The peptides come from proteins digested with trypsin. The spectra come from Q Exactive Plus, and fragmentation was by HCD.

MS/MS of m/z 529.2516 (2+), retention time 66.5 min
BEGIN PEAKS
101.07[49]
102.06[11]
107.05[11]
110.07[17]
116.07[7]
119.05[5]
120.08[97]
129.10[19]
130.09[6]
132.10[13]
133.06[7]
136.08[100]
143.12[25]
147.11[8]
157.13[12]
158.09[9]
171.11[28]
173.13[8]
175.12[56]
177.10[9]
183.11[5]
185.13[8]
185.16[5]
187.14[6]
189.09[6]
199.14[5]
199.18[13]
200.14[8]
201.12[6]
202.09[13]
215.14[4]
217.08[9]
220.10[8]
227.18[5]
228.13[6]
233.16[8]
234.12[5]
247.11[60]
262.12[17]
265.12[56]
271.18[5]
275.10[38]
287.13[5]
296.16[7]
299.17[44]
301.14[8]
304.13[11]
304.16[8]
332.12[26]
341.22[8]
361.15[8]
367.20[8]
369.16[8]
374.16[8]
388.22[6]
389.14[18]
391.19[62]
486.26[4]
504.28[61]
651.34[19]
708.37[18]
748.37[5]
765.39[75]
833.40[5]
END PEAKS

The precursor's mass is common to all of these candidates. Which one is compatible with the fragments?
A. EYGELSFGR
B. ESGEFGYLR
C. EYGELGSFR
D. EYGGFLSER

D.

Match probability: 0.99
Matched peaks: 136.08 = Y immonium | 120.08 = F immonium | 765.39 = y7+ | 391.19 = y3+ | 504.28 = y4+ | 265.12 = a2+ | 175.12 = y1+ | 275.10 = b2-H2O+ | 332.12 = b3-H2O+ | 651.34 = y5+ | 708.37 = y6+ | 389.14 = b4-H2O+ | 262.12 = int. GGF | 102.06 = a1+ | 217.08 = int. SE | 158.09 = y1-NH3+ | 374.16 = y3-NH3+ | 173.13 = int. LS-CO | 304.16 = y2+ | 201.12 = int. LS | 189.09 = int. SE-CO | 183.11 = int. LS-H2O | 287.13 = y2-NH3+ | 486.26 = y4-H2O+